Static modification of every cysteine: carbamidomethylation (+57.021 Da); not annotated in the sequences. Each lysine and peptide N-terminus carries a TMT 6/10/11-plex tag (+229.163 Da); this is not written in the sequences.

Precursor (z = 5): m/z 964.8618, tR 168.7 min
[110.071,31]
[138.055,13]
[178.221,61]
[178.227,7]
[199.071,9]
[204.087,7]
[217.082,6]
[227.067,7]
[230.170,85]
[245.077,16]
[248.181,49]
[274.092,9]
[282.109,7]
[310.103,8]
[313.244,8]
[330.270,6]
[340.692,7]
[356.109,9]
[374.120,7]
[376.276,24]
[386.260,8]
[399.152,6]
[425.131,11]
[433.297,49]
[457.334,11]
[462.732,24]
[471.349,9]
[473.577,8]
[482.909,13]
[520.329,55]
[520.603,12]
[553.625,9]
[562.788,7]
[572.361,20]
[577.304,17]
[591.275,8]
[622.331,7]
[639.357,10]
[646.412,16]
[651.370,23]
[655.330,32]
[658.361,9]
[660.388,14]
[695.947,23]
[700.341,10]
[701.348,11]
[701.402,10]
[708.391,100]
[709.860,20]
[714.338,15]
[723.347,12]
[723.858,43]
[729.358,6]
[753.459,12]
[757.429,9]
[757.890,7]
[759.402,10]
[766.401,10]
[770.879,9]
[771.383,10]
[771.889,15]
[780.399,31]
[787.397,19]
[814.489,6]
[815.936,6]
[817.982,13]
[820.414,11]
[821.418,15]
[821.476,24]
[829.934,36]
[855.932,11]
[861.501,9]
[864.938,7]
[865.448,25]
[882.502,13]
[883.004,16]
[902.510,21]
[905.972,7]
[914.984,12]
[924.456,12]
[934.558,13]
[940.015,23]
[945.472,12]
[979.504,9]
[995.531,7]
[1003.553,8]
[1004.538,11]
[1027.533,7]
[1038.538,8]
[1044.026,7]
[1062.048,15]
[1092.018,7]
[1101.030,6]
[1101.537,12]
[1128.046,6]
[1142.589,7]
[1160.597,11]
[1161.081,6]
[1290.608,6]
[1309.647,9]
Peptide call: CGSGPVHISGQHLVAVEEDAES(ph)EDEDEEDVKLLGMSGK
Confidence: 0.99
Also possible: none
Mods: phosphorylation on S22
Formula: C191[13C]12H327N49[15N]3O76PS2
Calculated mass: 4819.2814 Da
Error: -1.8 ppm
Bonds covered: 28 of 37
Protein: Nucleophosmin (Npm1, Q61937)
Protein positions: 104-141
Order taken from the database: C1-G4, P5-V6, I8-S9, G10-Q11, A20-E23
What each peak is:
ion	m/z
Imm-H	110.071
int ED-CO	217.082
int ED-H2O	227.067
intact tag	230.170
int ED	245.077
int EED-H2O	356.109
int EED	374.120
y1	376.276
y2	433.297
int VK	457.334
b7++	462.732
int KL	471.349
b12+++	482.909
y3	520.329
b13+++	520.603
b14+++	553.625
b9++	562.788
int DVK	572.361
b15+++	577.304
b4	591.275
y8++	646.412
y4	651.370
b11++	655.330
y9++	695.947
int EDVK	701.402
y5	708.391
b12++	723.858
y10++	753.459
a6	759.402
b13-NH3++	771.889
b13++	780.399
b6	787.397
y11++	817.982
b14-NH3++	821.418
y6	821.476
b14++	829.934
b15++	865.448
y12++	882.502
y12++ isotope	883.004
b16++	914.984
b7	924.456
y7	934.558
y13++	940.015
b17++	979.504
y14-H2O++	995.531
y14++	1004.538
b18++	1044.026
y15++	1062.048
b19++	1101.537
y17-H3PO4++	1161.081
b11	1309.647

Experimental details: The biological material was derived from Mus musculus. Sample conditions: strain: mouse embryonic fibroblasts; material: cells; medium: 25 mM glucose medium; extract: Fe-NTA phosphopeptide enrichment; mixed genotypes: IRE1 knockout and IRE1 knockout with IRE1-HA re-expression. The protease used was trypsin. MS2 spectra: HCD, acquired on Orbitrap Fusion Lumos.